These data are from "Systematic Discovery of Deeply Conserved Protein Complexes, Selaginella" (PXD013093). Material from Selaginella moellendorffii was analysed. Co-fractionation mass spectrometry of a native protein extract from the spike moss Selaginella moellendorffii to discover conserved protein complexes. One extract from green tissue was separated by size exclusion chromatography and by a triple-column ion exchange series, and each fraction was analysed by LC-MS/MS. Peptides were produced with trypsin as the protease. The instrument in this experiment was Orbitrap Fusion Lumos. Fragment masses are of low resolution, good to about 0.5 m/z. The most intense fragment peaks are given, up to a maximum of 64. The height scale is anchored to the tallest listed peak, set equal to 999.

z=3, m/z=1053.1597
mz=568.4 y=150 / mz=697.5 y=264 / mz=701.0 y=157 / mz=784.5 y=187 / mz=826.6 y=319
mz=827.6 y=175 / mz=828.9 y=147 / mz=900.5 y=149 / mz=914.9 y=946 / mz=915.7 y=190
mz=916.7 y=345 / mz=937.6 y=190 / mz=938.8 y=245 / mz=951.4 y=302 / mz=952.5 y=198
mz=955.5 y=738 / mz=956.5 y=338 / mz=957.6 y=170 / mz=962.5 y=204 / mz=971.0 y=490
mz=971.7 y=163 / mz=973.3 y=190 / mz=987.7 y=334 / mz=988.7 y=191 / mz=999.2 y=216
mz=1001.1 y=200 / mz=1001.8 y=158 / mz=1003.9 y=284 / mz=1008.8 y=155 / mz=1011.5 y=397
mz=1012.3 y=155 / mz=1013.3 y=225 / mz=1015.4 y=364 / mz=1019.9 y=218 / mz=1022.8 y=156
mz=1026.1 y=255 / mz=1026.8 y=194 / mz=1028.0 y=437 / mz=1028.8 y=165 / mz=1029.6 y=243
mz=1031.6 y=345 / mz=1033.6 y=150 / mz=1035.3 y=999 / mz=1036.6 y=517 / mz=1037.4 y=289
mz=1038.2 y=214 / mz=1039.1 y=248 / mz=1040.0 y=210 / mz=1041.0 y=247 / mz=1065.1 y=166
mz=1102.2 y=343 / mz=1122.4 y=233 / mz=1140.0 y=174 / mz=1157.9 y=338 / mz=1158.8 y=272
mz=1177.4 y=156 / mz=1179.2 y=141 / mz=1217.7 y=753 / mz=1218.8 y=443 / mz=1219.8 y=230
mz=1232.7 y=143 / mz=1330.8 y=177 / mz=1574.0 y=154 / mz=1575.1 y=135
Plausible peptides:
#1 M(ox)VAVQSANVAAVNEALNELYVEEEDYDR, 0.90
Mods: oxidation on M1
Chemical formula: C134H209N35O51S
Theoretical neutral mass: 3156.4557 Da
Matched intensity: 44%
Order not fixed by the main ion series: M1-V9, A11-V12, N13-E14, A15-L16, N17-E18, Y20-V21, D25-R28
Marked peaks: y4 = 568.4, y5 = 697.5, y6 = 826.6, y7 = 955.5, y9 = 1217.7, y10 = 1330.8, y12 = 1574.0, y16(2+) = 1001.1, b9 = 916.7, b10 = 987.7, b14(2+) = 701.0, b18(2+) = 914.9, b19(2+) = 971.0, b21(2+) = 1102.2, y8-H2O = 1036.6, b12 or b22-H2O(2+) = 1157.9, y6+i = 827.6, y7+i = 956.5, b10+i = 988.7, y8-H2O+i = 1037.4, y9+i = 1218.8, y12+i = 1575.1